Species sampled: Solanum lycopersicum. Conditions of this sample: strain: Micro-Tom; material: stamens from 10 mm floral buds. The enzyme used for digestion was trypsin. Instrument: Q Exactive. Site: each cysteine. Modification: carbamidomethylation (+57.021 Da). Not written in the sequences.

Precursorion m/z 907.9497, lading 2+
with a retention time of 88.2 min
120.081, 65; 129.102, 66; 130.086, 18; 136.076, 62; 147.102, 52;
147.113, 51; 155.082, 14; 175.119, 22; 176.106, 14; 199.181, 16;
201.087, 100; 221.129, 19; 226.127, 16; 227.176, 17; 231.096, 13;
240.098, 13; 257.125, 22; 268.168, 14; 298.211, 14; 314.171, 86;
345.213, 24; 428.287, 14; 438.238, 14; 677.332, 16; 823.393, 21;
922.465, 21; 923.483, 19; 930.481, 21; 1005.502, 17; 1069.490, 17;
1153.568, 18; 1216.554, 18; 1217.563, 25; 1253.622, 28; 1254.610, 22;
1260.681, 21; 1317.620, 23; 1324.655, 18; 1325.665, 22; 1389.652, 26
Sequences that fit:
#1 EALLATFM[+15.9949]VEQQGSFK (99%)
Mods: oxidation on M8
Formula: C81H127N19O26S
Theoretical neutral mass: 1813.8920 Da
Matched intensity: 63%
Cleavages seen: 9 of 15
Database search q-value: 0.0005
Species: Solanum lycopersicum
Order not shown by the fragments: E1-A2, L4-A5, E10-Q12, G13-F15
Peak annotations: {"imm. F": 120.081, "y1-18": 129.102, "y1-17": 130.086, "y1": 147.113, "internal LL-28": 199.181, "b2": 201.087, "internal LL": 227.176, "internal QQ": 257.125, "internal ALL": 298.211, "b3": 314.171, "y4": 438.238, "y6-17": 677.332, "y7": 823.393, "y8": 922.465, "y9-64": 1005.502, "y9": 1069.490, "y10": 1216.554, "y10 iso1": 1217.563, "y11-64": 1253.622, "y11": 1317.620, "y12-64": 1324.655, "y12-64 iso1": 1325.665}